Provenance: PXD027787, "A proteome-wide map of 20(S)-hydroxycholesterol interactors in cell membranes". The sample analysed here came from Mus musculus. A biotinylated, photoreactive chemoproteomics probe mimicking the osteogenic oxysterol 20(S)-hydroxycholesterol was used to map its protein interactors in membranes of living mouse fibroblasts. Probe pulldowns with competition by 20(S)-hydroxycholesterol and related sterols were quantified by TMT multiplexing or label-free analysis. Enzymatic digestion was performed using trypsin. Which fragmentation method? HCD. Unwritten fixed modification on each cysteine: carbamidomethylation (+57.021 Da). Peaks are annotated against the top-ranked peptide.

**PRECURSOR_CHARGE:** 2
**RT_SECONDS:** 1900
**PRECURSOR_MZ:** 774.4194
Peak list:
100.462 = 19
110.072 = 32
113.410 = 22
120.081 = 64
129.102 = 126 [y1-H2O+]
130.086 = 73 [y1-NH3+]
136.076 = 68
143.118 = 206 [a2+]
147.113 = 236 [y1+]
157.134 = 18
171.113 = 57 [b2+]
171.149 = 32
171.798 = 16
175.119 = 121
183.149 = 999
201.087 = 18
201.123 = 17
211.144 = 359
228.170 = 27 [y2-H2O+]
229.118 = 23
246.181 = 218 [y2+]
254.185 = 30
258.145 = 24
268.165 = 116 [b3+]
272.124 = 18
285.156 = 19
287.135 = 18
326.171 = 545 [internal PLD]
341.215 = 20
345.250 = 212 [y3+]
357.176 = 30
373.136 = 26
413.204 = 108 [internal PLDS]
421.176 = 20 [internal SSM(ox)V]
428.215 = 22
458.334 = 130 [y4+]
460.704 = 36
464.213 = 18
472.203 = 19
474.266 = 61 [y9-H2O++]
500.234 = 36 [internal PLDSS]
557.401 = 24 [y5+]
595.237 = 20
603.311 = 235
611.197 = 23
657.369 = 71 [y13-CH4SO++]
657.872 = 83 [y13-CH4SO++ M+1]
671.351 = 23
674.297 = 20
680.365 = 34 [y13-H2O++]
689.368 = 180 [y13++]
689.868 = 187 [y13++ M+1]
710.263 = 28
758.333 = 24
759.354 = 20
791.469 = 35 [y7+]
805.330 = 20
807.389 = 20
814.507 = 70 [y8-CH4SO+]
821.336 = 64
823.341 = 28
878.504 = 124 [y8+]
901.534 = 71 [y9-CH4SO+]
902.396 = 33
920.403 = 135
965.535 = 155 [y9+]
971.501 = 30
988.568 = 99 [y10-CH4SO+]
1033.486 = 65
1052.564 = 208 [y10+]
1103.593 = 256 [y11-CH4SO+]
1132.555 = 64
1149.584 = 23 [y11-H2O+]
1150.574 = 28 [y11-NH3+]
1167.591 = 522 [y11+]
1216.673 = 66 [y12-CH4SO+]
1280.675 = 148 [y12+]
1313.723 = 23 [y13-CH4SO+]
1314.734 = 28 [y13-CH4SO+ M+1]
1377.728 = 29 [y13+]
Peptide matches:
1. GIPLDSSSSM(ox)VIVVK (0.99)
Modifications: oxidation on M10 | Formula: C67H118N16O23S | Precursor mass error: -2.2 ppm | Explained intensity: 61% | Backbone bonds with an ion: 12 of 14 | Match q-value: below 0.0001 | Protein: Myoferlin (Myof, B9EK95) | Protein's organism: Mus musculus | Measured neutral mass: 1546.824 Da